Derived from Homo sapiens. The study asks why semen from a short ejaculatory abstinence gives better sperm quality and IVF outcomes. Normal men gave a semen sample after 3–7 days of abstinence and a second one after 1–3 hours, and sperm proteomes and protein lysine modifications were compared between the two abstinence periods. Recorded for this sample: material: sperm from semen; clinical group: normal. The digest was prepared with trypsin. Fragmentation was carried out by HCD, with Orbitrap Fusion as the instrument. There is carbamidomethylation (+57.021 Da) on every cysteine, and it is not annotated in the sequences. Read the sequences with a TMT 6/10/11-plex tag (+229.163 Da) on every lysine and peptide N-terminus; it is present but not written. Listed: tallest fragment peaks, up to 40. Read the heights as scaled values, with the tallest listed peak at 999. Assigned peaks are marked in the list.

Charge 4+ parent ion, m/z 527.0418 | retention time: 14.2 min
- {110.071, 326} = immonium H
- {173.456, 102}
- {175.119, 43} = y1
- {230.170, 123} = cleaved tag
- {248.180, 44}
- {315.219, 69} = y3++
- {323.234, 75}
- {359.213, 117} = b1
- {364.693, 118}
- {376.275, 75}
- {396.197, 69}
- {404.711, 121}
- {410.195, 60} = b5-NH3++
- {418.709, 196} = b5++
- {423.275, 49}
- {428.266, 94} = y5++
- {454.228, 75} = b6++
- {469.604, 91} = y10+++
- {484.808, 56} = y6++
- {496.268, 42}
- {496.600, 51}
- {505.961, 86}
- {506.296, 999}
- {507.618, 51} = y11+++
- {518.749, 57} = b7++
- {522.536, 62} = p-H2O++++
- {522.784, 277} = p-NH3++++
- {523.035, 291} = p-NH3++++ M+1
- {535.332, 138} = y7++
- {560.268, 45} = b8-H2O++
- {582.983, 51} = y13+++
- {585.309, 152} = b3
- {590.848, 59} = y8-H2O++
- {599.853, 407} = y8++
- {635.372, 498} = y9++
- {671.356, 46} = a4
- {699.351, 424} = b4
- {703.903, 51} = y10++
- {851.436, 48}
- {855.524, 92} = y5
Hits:
- EPENHAETLPEKPR (confidence 99%)
PTMs: only the fixed ones | Formula: C86[13C]8H151N23[15N]2O29 | Mass error: +3.0 ppm | Share of listed intensity explained: 68% | Species: Homo sapiens | Observed mass: 2104.138 Da